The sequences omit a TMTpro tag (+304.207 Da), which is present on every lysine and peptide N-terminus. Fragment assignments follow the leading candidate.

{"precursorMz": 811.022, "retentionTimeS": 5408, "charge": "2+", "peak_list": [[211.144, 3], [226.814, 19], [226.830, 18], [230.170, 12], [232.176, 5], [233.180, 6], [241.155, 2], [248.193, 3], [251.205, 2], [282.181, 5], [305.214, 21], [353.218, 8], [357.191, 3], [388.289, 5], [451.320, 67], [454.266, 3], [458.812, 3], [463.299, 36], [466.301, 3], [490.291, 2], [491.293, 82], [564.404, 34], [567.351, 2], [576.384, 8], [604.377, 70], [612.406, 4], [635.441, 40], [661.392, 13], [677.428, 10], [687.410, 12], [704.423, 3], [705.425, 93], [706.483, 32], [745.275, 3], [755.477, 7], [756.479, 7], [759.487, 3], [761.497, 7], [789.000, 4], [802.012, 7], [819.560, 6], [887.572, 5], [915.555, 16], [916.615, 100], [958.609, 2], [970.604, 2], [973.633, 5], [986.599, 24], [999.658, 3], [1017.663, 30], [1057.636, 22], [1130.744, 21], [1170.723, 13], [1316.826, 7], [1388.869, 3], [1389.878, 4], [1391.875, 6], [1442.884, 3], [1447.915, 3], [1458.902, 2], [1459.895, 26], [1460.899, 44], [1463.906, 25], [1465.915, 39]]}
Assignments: 451.320 is y1 | 564.404 is y2 | 635.441 is y3 | 706.483 is y4 | 819.560 is y5 | 916.615 is y6 | 458.812 is y6²⁺ | 1017.663 is y7 | 1130.744 is y8 | 491.293 is b1 | 604.377 is b2 | 705.425 is b3 | 915.555 is b5 | 986.599 is b6 | 1057.636 is b7 | 1170.723 is b8 | 999.658 is y7-H2O | 687.410 is b3-H2O | 463.299 is a1 | 576.384 is a2 | 677.428 is a3 | 887.572 is a5 | 958.609 is a6 | 802.012 is prec-H2O²⁺ | 211.144 is internal PL | 282.181 is internal PLA | 353.218 is internal PLAA | 466.301 is internal PLAAL | 305.214 is intact tag
Top hit: WLTPLAALK 0.99
Modified residues: only the fixed ones | Formula: C66[13C]14H131N13[15N]4O17 | Matched intensity: 72% | Bond coverage: 8 of 8 | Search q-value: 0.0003 | Observed mass: 1620.029 Da | Residues the ladder does not order: none

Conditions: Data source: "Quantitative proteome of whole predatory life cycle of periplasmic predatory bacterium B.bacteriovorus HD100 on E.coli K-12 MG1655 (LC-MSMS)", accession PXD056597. Taxon: Bdellovibrio bacteriovorus HD100. Recorded for this sample: strain: HD100 and K-12 MG1655; material: cell pellet; genotype: wild type; medium: Ca/HEPES buffer. Peptides were produced with trypsin as the protease. The instrument in this experiment was Orbitrap Fusion Lumos.